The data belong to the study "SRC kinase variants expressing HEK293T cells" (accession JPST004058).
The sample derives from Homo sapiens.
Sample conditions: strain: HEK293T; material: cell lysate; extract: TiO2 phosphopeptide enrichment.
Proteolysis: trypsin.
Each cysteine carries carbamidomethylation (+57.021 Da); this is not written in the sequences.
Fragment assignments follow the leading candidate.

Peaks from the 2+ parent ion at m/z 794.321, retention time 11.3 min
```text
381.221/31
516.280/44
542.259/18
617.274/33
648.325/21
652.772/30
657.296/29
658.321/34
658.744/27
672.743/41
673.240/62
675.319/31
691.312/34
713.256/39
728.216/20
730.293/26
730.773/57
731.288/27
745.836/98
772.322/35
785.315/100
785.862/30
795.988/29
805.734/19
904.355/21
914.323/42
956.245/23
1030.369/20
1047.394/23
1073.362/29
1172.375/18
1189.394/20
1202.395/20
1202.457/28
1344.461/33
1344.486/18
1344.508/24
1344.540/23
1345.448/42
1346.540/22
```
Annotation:
mz,ion
785.315,p-H2O++
673.240,b(10)++ isotope
672.743,b(10)++
675.319,b(6)
381.221,y(3)
657.296,b(6)-H2O
1073.362,y(7)
1047.394,b(8)
1030.369,b(8)-NH3
1189.394,b(9)-H2O
1202.395,y(8)
1344.486,b(10)
What it could be:
- KGVTECY(+79.97)ECHPK (high, 99%)
Formula: C63H99N18O24PS2
Calculated mass: 1586.6259 Da
Backbone bonds with an ion: 6 of 11
From protein: SUMO-activating enzyme subunit 2 (UBA2, Q9UBT2)
Location: 153-164
Observed mass: 1586.627 Da
Stretches of unproven order: K1-T4, Y7-E8, P11-K12